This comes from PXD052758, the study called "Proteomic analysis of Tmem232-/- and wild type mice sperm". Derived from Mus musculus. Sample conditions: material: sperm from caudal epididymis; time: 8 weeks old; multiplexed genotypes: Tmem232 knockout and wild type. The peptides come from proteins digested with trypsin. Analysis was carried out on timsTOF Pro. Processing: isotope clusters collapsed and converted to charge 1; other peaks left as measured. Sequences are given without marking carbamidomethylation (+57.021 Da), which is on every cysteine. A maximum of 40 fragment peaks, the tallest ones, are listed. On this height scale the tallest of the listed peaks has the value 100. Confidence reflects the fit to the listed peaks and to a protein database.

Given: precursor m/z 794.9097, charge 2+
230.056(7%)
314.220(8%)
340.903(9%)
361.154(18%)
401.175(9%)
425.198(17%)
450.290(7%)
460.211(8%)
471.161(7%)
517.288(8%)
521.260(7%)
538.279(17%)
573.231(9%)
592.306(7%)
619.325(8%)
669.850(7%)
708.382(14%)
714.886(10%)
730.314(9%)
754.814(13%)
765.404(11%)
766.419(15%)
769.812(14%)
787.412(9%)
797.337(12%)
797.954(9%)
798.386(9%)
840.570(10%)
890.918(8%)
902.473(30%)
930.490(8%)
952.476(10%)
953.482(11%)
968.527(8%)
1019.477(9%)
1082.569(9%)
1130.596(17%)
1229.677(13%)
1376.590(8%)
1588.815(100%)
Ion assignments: 425.198: y3; 538.279: y4; 708.382: y6; 765.404: y7; 902.473: y8; 714.886: y13²⁺; 361.154: b3; 460.211: b4; 521.260: y4-NH3; 230.056: b2-H2O
Rank 1: CSIVNIHGAVLYDK, 99%
Theoretical neutral mass: 1587.8079 Da
Mass error: -1.9 ppm
Bonds covered: 8 of 13
Protein match: Interferon-stimulated gene 20 kDa protein (Isg20, Q9JL16)
Position in protein: 28-41
Measured neutral mass: 1587.805 Da